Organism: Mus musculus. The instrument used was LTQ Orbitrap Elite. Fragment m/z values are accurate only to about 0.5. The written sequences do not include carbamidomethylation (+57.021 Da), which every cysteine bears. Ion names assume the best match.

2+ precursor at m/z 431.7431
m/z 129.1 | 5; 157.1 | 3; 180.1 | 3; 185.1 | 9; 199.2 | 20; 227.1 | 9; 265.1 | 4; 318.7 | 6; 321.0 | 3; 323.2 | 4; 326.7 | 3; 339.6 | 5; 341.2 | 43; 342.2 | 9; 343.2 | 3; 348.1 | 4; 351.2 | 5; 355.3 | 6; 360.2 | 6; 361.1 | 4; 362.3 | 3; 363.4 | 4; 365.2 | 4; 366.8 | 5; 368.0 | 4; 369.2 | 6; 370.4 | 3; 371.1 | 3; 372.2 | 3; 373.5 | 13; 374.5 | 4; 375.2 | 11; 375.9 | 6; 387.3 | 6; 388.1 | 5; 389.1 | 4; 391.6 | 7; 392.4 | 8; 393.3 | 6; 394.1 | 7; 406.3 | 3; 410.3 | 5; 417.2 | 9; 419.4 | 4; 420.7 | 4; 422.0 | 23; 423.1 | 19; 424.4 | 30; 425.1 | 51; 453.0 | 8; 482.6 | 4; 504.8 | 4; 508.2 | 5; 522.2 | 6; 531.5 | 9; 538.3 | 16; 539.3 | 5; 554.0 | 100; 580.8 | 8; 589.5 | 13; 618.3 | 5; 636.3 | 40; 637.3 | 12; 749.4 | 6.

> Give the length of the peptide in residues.
Length: 7 residues.

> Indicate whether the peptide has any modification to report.
Yes. Modification(s): phosphorylation on S4.

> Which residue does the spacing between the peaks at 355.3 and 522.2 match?
The difference is 166.9, which corresponds to serine (S) with phosphorylation, residue mass 167.0.

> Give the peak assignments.
y3	341.2
y4	508.2
y5	636.3
y6	749.4
y6(2+)	375.2
b2	227.1
b3	355.3
b4	522.2
y1-18	129.1
y3-18	323.2
y4-98	410.3
y5-98	538.3
b4-98	424.4
a2	199.2
y5-98 isotope	539.3
y5 isotope	637.3

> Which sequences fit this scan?
LLKS(ph)PPK (prob. 99%)

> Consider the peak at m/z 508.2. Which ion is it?
The ion at m/z 508.2 is y4, corresponding to the last 4 residues (SPPK), charge 1+.

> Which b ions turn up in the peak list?
b2, b3 and b4.

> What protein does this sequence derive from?
Interferon-induced, double-stranded RNA-activated protein kinase (Eif2ak2, Q03963), residues 160 to 166.